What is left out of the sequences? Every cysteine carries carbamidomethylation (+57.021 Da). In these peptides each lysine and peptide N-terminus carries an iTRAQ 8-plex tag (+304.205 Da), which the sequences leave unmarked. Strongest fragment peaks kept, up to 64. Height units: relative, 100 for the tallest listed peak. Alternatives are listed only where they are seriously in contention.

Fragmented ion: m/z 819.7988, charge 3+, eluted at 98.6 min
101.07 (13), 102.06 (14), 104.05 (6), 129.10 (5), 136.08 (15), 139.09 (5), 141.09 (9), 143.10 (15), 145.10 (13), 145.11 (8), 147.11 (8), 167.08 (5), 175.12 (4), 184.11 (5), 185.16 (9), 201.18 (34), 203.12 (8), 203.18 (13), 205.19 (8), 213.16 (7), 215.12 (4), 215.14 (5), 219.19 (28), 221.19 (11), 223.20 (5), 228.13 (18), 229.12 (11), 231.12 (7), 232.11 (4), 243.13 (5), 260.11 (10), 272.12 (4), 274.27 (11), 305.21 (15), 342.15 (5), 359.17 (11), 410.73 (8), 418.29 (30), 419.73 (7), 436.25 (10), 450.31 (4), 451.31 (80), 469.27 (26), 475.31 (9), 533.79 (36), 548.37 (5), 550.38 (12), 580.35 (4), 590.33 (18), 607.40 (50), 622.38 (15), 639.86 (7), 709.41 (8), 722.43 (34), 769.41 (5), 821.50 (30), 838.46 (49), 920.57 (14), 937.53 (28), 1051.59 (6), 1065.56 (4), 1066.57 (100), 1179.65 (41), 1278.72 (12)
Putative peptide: LGFSEVELVQMVVDGVK
Probability: 0.99
Could also be: n/a
Mods: only the fixed ones
Chemical formula: C97[13C]14H185N25[15N]2O32S
Monoisotopic mass: 2456.3810 Da
Precursor error: -2.6 ppm
Explained intensity: 68%
Cleavages seen: 16 of 16
Protein match: Creatine kinase B-type (CKB, P12277)
Protein's organism: Homo sapiens
Precursor neutral mass: 2456.375 Da
Order taken from the database: none
Labelled peaks: y1 at 451.31, y2 at 550.38, y3 at 607.40, y4 at 722.43, y5 at 821.50, y6 at 920.57, y7 at 1051.59, y8++ at 590.33, y9++ at 639.86, b1 at 418.29, b2 at 475.31, b3 at 622.38, b4 at 709.41, b5 at 838.46, b6 at 937.53, b7 at 1066.57, b8 at 1179.65, b9 at 1278.72, int. LV-CO at 185.16, int. MV-CO at 203.12, int. LV at 213.16, int. EL-CO at 215.14, int. VQ at 228.13, int. EV at 229.12, int. MV at 231.12, int. QM-CO at 232.11, int. EL at 243.13, int. QM at 260.11, int. VDG at 272.12, int. VQM at 359.17, immonium Q at 101.07, immonium E at 102.06, immonium M at 104.05, tag ion at 305.21

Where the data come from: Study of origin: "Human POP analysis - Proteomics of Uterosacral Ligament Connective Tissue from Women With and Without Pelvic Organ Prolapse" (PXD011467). Organism(s): Homo sapiens. Sample details: material: uterosacral ligament connective tissue. The protein sample was treated with trypsin for digestion. Instrument for these spectra: Q Exactive.